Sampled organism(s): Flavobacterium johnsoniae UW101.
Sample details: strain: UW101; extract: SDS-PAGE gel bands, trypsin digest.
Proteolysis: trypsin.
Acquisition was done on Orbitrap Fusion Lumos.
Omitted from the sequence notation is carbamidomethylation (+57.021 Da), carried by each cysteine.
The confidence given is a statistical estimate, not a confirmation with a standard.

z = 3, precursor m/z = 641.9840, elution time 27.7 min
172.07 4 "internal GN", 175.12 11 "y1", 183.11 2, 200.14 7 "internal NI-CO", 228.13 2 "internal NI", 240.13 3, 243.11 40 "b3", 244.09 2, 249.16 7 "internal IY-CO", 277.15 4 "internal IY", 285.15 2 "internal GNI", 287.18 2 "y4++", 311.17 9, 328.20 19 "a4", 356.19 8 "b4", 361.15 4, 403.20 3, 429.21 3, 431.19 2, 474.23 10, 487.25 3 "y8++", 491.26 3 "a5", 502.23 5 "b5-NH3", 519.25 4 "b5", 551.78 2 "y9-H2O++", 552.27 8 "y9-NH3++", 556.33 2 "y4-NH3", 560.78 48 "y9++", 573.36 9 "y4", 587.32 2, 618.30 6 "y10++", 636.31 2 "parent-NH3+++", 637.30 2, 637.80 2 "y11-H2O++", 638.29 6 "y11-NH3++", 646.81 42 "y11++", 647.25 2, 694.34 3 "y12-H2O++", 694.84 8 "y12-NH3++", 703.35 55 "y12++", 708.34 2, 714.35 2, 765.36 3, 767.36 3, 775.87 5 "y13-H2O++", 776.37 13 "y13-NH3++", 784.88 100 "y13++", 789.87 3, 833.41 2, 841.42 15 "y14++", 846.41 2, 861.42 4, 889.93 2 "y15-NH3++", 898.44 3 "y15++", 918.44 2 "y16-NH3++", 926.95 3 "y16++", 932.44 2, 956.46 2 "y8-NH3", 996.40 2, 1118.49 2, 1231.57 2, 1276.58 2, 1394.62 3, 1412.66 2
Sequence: AGNIYIGDFGNNDNKRR (0.99)
Modified residues: none
Theoretical neutral mass: 1922.9347 Da
Intensity explained: 85%
Bond coverage: 11 of 16
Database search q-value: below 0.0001
Species: Flavobacterium johnsoniae